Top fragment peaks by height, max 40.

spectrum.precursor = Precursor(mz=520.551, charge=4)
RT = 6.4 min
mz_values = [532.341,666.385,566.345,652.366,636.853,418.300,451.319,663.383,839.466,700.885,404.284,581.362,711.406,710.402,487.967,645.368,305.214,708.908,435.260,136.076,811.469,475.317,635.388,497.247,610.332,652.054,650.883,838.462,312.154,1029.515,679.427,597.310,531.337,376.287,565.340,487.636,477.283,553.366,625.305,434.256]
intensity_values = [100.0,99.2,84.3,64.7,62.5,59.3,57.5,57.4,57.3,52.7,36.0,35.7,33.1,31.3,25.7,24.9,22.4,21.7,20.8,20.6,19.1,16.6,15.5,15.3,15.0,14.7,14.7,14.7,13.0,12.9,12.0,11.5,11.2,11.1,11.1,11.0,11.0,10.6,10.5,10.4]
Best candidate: [TMTpro]-VAGMLQRPDQLDK[TMTpro] [99%]
Modified residues: a TMTpro tag on the N-terminus and a TMTpro tag on K13
Theoretical neutral mass: 2078.1803 Da
Explained intensity: 54%
Measured neutral mass: 2078.175 Da
Peaks accounted for: [(451.32, "y1"), (566.35, "y2"), (679.43, "y3"), (652.37, "y8^2"), (708.91, "y9^2"), (838.46, "y12^2"), (404.28, "b1"), (475.32, "b2"), (532.34, "b3"), (663.38, "b4"), (636.85, "b9^2"), (700.89, "b10^2"), (645.37, "b4-H2O"), (376.29, "a1"), (635.39, "a4"), (497.25, "internal QRPD"), (305.21, "cleaved tag")]

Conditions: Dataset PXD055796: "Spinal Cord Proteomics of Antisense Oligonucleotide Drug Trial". The sample originates from Homo sapiens. Sample conditions: run type: fraction series; material: spinal cord tissue; extract: high-pH reversed-phase peptide fraction; fraction: 06. Proteolysis: trypsin. The instrument was Orbitrap Astral, and the fragmentation method was HCD.